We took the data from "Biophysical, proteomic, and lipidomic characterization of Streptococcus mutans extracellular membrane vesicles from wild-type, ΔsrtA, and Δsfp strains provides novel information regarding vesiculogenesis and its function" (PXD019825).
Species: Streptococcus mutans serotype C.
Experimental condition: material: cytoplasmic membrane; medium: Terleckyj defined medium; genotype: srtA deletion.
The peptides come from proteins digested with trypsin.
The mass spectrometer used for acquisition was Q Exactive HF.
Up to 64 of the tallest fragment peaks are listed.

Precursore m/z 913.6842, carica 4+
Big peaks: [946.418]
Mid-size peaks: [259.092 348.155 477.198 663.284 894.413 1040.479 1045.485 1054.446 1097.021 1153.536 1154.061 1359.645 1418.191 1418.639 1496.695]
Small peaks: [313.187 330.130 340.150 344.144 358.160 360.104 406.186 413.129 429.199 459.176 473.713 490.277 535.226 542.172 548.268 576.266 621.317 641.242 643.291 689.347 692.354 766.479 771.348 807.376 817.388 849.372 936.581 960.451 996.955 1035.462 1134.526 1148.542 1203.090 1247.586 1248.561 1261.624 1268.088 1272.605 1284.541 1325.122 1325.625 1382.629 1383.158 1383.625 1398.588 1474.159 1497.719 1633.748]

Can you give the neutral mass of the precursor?
The expression (m/z − 1.00728) × 4 evaluates to 3650.708 Da.

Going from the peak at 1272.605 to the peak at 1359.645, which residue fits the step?
They sit 87.040 apart, and that matches serine (S) (residue mass 87.032).

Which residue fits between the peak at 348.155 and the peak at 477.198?
The two peaks differ by 129.043; this matches glutamate (E), residue mass 129.043.

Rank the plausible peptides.
1. FAEEVLQADDEVLISVMEHHSNIVPWQEAC[Carbamidomethyl]R - 99%

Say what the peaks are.
mz,ion
406.186,y3
535.226,y4
663.284,y5
849.372,y6
946.418,y7
473.713,y7^2
1045.485,y8
1272.605,y10
1359.645,y11
1496.695,y12
1633.748,y13
817.388,y13^2
996.955,y16^2
1040.479,y17^2
1097.021,y18^2
1203.090,y20^2
1325.122,y22^2
1382.629,y23^2
348.155,b3
477.198,b4
576.266,b5
689.347,b6
1247.586,b22^2
548.268,a5
259.092,internal EE
313.187,internal LQA
330.130,internal AEE
340.150,internal EEV-H2O
344.144,internal DEV
358.160,internal EEV
360.104,internal DDE
429.199,internal AEEV
1325.625,y22^2 13C
Likely also present: NKSPLLIGLGEGYNMVC[Carbamidomethyl]SDAMAMIR (3+, m/z 914.12): y4 490.277, y5 621.317, y6 692.354, b7 766.479, y8 894.413, b9 936.581, y9 1054.446, y12 1398.588